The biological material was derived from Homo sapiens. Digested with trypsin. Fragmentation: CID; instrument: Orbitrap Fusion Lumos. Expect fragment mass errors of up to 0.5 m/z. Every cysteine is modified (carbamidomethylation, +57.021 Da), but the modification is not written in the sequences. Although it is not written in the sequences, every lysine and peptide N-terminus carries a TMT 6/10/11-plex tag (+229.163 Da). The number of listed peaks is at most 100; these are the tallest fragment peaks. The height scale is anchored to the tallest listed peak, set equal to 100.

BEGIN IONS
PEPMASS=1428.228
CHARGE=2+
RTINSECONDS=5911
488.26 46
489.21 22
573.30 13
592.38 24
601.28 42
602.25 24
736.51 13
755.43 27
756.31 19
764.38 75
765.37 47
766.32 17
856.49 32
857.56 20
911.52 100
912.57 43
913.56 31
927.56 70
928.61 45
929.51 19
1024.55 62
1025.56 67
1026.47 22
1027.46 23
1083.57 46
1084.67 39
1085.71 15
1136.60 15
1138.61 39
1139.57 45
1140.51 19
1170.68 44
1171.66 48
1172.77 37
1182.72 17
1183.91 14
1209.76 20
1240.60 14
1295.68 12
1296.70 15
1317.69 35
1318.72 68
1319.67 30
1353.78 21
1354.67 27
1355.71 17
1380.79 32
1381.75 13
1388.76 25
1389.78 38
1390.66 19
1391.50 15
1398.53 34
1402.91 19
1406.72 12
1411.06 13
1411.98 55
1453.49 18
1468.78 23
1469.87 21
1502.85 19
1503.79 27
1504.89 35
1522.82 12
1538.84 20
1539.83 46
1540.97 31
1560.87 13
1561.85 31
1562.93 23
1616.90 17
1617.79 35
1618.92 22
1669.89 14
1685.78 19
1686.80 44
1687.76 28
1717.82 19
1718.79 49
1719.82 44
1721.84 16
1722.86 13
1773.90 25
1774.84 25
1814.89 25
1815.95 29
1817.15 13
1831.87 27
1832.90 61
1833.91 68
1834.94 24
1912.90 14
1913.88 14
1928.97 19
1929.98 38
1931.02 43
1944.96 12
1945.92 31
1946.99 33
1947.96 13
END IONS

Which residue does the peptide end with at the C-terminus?
Lysine, K.

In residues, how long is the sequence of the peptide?
It contains 21 residues.

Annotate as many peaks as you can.
y3 +TDK (592.38), y4 +Y (755.43), y5 +T (856.49), y6 +A (927.56), y8 +GV (1083.57), y9 +S (1170.68), y10 +F (1317.69), y11 +A (1388.76), y12 +N (1502.85), y13 +N (1616.90), y14 +T (1717.82), y15 +N (1831.87), y16 +L (1944.96), b2 +EE (488.26), b3 +I (601.28), b4 +Y (764.38), b5 +F (911.52), b6 +L (1024.55), b7 +N (1138.61), b9 +TN (1353.78), b11 +NA (1538.84), b12 +F (1685.78), b15 +SGV (1928.97), y15-NH3 (1814.89), a3 (573.30), a4 (736.51), b4 isotope (765.37), y5 isotope (857.56), b5 isotope (912.57), y6 isotope (928.61), y8 isotope (1084.67), y15-NH3 isotope (1815.95)

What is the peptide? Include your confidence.
  EEIYFLNTNNAFSGVATYTDK	very high, 99%

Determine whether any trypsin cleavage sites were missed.
Missed sites: 0.

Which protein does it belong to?
Cartilage acidic protein 1 (CRTAC1, Q9NQ79), residues 128 to 148.

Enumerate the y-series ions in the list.
y3, y4, y5, y6, y8, y9, y10, y11, y12, y13, y14, y15 and y16.

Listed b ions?
b2, b3, b4, b5, b6, b7, b9, b11, b12 and b15.